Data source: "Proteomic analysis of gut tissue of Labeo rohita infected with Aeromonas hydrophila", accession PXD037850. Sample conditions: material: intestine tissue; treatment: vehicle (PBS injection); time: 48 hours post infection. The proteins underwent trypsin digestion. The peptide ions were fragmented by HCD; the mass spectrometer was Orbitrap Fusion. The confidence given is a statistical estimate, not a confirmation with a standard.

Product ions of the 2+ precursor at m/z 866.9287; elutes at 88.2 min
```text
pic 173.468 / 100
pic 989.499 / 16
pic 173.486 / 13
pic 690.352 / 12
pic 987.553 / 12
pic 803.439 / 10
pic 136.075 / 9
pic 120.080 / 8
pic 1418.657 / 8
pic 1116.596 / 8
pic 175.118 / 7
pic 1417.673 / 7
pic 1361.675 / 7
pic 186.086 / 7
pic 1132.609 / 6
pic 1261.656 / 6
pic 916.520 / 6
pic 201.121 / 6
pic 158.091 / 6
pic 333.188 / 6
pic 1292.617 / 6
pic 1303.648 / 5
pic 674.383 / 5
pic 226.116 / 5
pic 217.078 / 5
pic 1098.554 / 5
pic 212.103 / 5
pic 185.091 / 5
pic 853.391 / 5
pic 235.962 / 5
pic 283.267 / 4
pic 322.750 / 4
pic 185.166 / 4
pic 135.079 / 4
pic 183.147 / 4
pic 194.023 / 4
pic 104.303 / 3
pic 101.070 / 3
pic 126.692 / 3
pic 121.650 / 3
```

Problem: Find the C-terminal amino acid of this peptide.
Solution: The residue is arginine (R).

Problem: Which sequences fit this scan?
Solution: ESVDGEEALLGMDLVR
Match probability: 99%
Not ruled out: n/a

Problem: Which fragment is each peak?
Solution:
158.091,y1-NH3
175.118,y1
217.078,b2
690.352,y6
803.439,y7
916.520,y8
987.553,y9
1116.596,y10
1417.673,y13

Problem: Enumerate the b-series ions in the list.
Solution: b2.

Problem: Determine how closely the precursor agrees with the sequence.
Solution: The computed m/z is 866.9247; the error is therefore +4.6 ppm.

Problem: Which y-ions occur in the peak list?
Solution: y1, y6, y7, y8, y9, y10 and y13.

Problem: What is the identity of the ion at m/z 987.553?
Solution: For m/z 987.553, the assignment is y9: the last 9 residues (ALLGMDLVR), charge 1+.